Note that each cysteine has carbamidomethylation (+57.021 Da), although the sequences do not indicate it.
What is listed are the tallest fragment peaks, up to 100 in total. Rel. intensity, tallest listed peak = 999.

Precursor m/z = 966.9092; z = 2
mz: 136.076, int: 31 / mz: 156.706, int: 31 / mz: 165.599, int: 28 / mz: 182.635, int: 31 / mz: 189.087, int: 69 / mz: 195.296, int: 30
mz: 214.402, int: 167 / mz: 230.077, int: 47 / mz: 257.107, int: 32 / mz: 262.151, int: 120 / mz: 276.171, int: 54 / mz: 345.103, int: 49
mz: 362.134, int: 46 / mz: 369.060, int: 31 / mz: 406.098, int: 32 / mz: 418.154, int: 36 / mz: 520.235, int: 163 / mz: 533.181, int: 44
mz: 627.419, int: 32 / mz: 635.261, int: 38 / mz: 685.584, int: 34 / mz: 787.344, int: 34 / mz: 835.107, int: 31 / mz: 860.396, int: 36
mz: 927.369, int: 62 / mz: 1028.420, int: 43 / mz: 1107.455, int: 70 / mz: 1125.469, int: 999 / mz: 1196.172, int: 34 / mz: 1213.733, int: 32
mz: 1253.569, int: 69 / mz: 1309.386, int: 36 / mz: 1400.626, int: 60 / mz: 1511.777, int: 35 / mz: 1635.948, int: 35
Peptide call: TSNDDFKPTYEDEESR
Est. probability: 0.99
Alternatives: nothing close
Chemical formula: C80H117N21O35; Calculated mass: 1931.8021 Da; Mass error: +0.9 ppm; Cleavages seen: 10 of 15; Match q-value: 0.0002; Neutral mass: 1931.804 Da; Residues whose order the peaks leave open: T1-S2, N3-D4, Y10-E11, S15-R16
Matched peaks: 262.151 [y2]; 520.235 [y4]; 635.261 [y5]; 927.369 [y7]; 1028.420 [y8]; 1125.469 [y9]; 1253.569 [y10]; 1400.626 [y11]; 189.087 [b2]; 418.154 [b4]; 533.181 [b5]; 1107.455 [y9-H2O]; 230.077 [int. ND]; 276.171 [int. FK]; 345.103 [int. NDD]; 136.076 [immonium Y]

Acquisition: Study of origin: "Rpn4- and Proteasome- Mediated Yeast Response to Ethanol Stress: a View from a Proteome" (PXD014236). The sample originates from Saccharomyces cerevisiae. Conditions of this sample: medium: YPD. The protease used was trypsin. MS/MS acquired on Q Exactive HF.